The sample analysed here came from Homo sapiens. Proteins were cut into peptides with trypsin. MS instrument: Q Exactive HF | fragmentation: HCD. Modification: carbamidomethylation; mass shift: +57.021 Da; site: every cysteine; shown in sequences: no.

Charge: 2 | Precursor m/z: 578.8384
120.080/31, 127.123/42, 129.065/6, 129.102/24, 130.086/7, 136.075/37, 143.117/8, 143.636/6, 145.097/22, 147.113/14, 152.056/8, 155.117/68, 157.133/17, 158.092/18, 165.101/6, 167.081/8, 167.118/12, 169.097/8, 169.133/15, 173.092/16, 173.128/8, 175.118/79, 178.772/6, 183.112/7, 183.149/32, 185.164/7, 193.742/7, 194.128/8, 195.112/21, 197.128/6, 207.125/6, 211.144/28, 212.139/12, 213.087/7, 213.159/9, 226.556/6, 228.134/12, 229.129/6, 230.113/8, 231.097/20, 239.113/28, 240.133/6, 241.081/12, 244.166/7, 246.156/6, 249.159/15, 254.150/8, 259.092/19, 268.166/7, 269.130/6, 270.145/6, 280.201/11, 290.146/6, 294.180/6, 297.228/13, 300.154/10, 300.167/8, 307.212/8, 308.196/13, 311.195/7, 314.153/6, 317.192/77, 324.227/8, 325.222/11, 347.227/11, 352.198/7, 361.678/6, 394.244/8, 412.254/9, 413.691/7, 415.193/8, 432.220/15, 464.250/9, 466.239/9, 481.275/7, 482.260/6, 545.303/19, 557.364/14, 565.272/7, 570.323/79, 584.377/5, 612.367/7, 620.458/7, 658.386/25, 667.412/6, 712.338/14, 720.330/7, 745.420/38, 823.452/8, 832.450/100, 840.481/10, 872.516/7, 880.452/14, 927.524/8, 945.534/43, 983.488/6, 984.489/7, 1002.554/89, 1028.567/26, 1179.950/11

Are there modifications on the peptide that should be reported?
Yes, the peptide is modified: an acetaldehyde adduct on the N-terminus.

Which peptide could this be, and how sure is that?
[+26.0157]-KGLSSILDAAR
Probability: 90%
Other contenders: none

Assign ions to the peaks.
[(127.12, "a1"), (155.12, "b1"), (158.09, "y1-NH3"), (175.12, "y1"), (194.13, "b2-H2O"), (195.11, "b2-NH3"), (212.14, "b2"), (229.13, "y2-NH3"), (246.16, "y2"), (297.23, "a3"), (300.15, "internal LDA"), (300.17, "y3-NH3"), (307.21, "b3-H2O"), (308.20, "b3-NH3"), (317.19, "y3"), (325.22, "b3"), (394.24, "b4-H2O"), (412.25, "b4"), (415.19, "y4-NH3"), (432.22, "y4"), (481.28, "b5-H2O"), (482.26, "b5-NH3"), (545.30, "y5"), (570.32, "precursor-NH3^2"), (584.38, "a6"), (612.37, "b6"), (658.39, "y6"), (745.42, "y7"), (823.45, "b8-NH3"), (832.45, "y8"), (840.48, "b8"), (927.52, "y9-H2O"), (945.53, "y9"), (1002.55, "y10")]

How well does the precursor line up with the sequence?
The calculated m/z is 578.8379, so the error is +0.9 ppm.

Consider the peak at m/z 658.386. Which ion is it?
The peak at m/z 658.386 comes from y6, that is, the last 6 residues (ILDAAR), charge 1+.